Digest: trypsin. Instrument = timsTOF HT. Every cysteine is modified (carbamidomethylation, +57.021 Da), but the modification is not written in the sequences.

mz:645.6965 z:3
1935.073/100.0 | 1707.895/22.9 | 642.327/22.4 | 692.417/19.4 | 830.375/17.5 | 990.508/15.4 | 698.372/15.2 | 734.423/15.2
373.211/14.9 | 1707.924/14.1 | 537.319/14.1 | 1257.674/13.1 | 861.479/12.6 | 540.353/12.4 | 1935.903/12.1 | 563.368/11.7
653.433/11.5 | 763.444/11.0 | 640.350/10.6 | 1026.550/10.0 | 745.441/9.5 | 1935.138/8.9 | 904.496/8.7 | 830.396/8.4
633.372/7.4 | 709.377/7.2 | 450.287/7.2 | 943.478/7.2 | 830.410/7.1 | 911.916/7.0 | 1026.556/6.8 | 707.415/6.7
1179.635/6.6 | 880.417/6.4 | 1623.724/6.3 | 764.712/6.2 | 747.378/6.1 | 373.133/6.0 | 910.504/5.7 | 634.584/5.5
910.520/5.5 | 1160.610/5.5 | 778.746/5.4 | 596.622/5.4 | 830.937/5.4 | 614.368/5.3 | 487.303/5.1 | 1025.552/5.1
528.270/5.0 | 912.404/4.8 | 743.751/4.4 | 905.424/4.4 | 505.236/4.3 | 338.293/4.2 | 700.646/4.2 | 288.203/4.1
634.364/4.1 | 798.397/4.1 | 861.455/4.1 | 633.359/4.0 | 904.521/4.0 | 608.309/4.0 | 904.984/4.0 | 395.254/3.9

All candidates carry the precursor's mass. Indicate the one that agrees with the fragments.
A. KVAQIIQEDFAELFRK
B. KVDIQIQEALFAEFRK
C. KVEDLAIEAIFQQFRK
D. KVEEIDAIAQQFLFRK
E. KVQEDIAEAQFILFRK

Candidate A.

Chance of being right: 0.99
Identified fragments: 373.133: internal QED | 450.287: y3 | 540.353: b5 | 563.368: y4 | 653.433: b6 | 692.417: y5 | 698.372: y11^2 | 745.441: y6-18 | 763.444: y6 | 910.520: b8 | 1025.552: b9 | 1707.895: y14 | 1935.073: precursor